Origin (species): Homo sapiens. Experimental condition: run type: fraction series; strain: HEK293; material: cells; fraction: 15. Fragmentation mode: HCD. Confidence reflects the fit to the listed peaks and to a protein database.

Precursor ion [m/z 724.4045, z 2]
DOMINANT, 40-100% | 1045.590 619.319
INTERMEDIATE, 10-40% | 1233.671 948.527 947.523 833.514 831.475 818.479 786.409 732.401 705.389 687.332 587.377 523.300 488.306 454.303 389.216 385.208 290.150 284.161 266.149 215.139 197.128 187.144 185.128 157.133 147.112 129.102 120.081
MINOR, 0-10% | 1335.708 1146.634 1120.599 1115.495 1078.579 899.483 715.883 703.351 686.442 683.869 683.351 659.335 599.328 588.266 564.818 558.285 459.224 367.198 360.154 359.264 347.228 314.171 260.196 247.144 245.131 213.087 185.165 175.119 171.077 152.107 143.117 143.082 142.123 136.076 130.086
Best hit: LTSTPN[+0.9840]FVVEVIK 99%
Modifications: deamidation on N6; Elemental formula: C67H110N14O21; Theoretical neutral mass: 1446.7970 Da; Precursor mass error: -1.8 ppm; Matched intensity: 57%; Source protein: Complement component 1 Q subcomponent-binding protein, mitochondrial (C1QBP, Q07021); Residues: 162-174; Organism: Homo sapiens; Measured neutral mass: 1446.794 Da; Residues whose order the peaks leave open: L1-T2
Peak identities:
y1: 147.112
y2: 260.196
y3: 359.264
y4: 488.306
y5: 587.377
y6: 686.442
y7: 833.514
y8: 948.527
y9: 1045.590
y9++: 523.300
y10: 1146.634
y11: 1233.671
b2: 215.139
y1-H2O: 129.102
y1-NH3: 130.086
y10-H2O++: 564.818
b2-H2O: 197.128
b3-H2O: 284.161
b4-H2O: 385.208
a2: 187.144
p-NH3++: 715.883
int. PN[+0.9840]: 213.087
int. FV: 247.144
int. PN[+0.9840]F: 360.154
int. PN[+0.9840]FV: 459.224
int. PN[+0.9840]FVVE: 687.332
Imm-F: 120.081